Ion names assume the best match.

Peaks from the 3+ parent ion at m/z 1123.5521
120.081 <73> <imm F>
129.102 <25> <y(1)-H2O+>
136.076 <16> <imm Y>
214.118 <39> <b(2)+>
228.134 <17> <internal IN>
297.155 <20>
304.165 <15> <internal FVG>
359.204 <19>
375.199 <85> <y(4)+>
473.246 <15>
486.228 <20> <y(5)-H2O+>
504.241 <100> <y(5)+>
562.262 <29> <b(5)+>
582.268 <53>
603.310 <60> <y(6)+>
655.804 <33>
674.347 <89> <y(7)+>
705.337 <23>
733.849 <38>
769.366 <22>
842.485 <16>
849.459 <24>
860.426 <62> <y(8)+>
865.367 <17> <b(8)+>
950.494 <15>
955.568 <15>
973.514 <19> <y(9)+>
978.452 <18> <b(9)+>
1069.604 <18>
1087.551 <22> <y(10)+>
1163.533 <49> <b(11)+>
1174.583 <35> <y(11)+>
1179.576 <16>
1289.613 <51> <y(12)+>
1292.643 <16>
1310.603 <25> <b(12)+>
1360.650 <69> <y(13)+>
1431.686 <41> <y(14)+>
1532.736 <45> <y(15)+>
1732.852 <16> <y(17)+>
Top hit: VNYGQSTDINAFVGAVSLTAADSNLWAVEGGNK, almost certain
Mods: none | Calculated monoisotopic mass: 3367.6321 Da | Precursor mass error: +0.7 ppm | Explained intensity: 75% | Source protein: Prenylcysteine oxidase 1 (Pcyox1, Q9CQF9) | Protein positions: 223-255 | Species: Mus musculus | Order not fixed by the main ion series: V1-N2, Y3-Q5, S6-D8, N10-A11, V13-V16, S17-L18, G30-K33

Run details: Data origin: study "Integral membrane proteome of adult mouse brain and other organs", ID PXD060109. Biological source: Mus musculus. Recorded for this sample: genotype: wild type; material: forebrain; extract: integral membrane fraction (carbonate-extracted); time: adult. Protease used: trypsin.